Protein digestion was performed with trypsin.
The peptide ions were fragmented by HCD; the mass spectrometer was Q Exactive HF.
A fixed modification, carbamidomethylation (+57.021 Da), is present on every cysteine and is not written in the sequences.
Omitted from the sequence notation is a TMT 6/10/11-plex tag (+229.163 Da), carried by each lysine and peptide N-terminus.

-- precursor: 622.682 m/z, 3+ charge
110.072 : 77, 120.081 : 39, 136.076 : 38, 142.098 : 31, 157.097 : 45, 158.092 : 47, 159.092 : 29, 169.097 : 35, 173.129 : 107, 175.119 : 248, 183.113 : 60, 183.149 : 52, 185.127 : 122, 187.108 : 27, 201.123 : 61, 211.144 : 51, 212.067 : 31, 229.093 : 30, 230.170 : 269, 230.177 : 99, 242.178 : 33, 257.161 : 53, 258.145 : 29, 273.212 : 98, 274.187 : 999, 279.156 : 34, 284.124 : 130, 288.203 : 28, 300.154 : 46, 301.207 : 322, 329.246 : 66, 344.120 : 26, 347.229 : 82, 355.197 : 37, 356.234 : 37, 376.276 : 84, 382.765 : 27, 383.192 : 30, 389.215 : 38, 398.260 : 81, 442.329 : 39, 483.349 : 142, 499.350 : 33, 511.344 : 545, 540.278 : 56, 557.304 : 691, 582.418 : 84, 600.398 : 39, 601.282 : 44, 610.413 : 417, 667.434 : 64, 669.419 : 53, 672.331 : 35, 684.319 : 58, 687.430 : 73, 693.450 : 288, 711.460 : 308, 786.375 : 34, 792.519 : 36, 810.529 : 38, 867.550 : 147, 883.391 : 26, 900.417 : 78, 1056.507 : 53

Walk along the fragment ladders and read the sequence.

Neutral precursor mass: 1865.024 Da, from m/z 622.682 at charge 3+.

The y ions, taken from the C-terminus, build up from water plus a proton (19.018):
y1 175.119: +156.101 = R
y2 274.187: +99.068 = V
y3 389.215: +115.028 = D
y5 557.304: +168.089 = tentatively A + P, order unknown
y6 672.331: +115.027 = D
y7 786.375: +114.044 = N
y8 900.417: +114.042 = N
y? 1056.507: +156.090 = tentatively R, or G + V, order unknown
Mass difference, last y ion to MH+: 809.52 = an open gap

Stepping through the b ions from the N-terminus, beginning from a proton (1.007):
b1 301.207: +300.200 = A with the terminal +229.16
b2 398.260: +97.053 = P
b3 511.344: +113.084 = L/I
b4 610.413: +99.069 = V
b5 711.460: +101.047 = T
b6 810.529: +99.069 = V
b7 867.550: +57.021 = G

Across the two ladders, b 867.550 to the complement of y 900.417: 99.07 = V

Result: APLVTVGVNND[168.089 Da]DVR, incomplete where a mass is shown. Leu and Ile weigh the same, so both are written L.

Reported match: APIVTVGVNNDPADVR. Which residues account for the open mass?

168.089 = PA (calculated 168.090)
Its calculated mass is 1865.021 Da, and the precursor gives 1865.024.

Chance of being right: 99%
Assignments: 157.097 (internal-VG) | 158.092 (y_1-NH3) | 169.097 (internal-PA) | 173.129 (internal-VT-CO) | 175.119 (y_1) | 183.113 (internal-VT-H2O) | 183.149 (internal-PI-CO) | 201.123 (internal-VT) | 211.144 (internal-PI) | 229.093 (internal-NN) | 230.170 (cleaved tag) | 257.161 (y_2-NH3) | 258.145 (internal-TVG) | 273.212 (a_1) | 274.187 (y_2) | 279.156 (y_5^2) | 284.124 (internal-DPA) | 301.207 (b_1) | 344.120 (internal-NND) | 383.192 (internal-PADV) | 389.215 (y_3) | 398.260 (b_2) | 483.349 (a_3) | 511.344 (b_3) | 540.278 (y_5-NH3) | 557.304 (y_5) | 582.418 (a_4) | 610.413 (b_4) | 672.331 (y_6) | 693.450 (b_5-H2O) | 711.460 (b_5) | 786.375 (y_7) | 792.519 (b_6-H2O) | 810.529 (b_6) | 867.550 (b_7) | 883.391 (y_8-NH3) | 900.417 (y_8) | 1056.507 (y_10)